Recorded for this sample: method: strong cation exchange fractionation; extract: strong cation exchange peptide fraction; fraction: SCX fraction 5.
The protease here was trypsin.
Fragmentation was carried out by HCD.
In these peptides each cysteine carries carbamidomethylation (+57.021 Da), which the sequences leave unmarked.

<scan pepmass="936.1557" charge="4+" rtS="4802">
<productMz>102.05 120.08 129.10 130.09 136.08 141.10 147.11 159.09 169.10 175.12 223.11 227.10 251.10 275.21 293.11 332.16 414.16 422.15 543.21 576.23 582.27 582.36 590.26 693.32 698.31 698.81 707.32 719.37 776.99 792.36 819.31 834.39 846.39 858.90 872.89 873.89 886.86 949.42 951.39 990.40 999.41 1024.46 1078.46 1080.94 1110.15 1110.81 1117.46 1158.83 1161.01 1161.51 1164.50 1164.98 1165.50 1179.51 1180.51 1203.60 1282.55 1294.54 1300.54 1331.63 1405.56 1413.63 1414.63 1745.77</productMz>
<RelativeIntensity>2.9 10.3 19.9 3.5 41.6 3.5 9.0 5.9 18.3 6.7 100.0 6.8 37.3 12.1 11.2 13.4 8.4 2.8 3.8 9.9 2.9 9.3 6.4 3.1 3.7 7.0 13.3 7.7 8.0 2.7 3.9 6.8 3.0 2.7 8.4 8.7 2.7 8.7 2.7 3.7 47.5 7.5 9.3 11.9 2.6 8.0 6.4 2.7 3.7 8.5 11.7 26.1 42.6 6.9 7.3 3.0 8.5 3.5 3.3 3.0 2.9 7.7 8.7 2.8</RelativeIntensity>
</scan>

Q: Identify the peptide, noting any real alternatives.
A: SYYEECPKDKLPAYPESFDQDTEDDEWEKK [99%]

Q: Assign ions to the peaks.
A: y1+ = 147.11; y2+ = 275.21; y5+ = 719.37; y6+ = 834.39; y7+ = 949.42; y8+ = 1078.46; y9+ = 1179.51; y9++ = 590.26; y10+ = 1294.54; y16++ = 999.41; y17++ = 1080.94; y19++ = 1164.98; y19+++ = 776.99; y27+++ = 1110.15; y28+++ = 1164.50; b2+ = 251.10; b3+ = 414.16; b4+ = 543.21; b10+ = 1300.54; b11+ = 1413.63; b11++ = 707.32; b14++ = 872.89; b14+++ = 582.27; y1-H2O+ = 129.10; y1-NH3+ = 130.09; y9-H2O+ = 1161.51; y11-NH3+ = 1405.56; y16-H2O++ = 990.40; b10-H2O+ = 1282.55; b11-H2O++ = 698.31; b11-NH3++ = 698.81; a2+ = 223.11; int. PA-CO = 141.10; int. PA = 169.10; int. PE = 227.10; int. YE = 293.11; int. PAY = 332.16; int. YEE = 422.15; int. PESFD = 576.23; int. PKDKL = 582.36; imm E = 102.05; imm F = 120.08; imm Y = 136.08; imm W = 159.09; y9+ M+1 = 1180.51; b11+ M+1 = 1414.63

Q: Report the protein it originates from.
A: Leucine-rich repeat-containing protein 17 (LRRC17, Q8N6Y2), residues 395 to 424.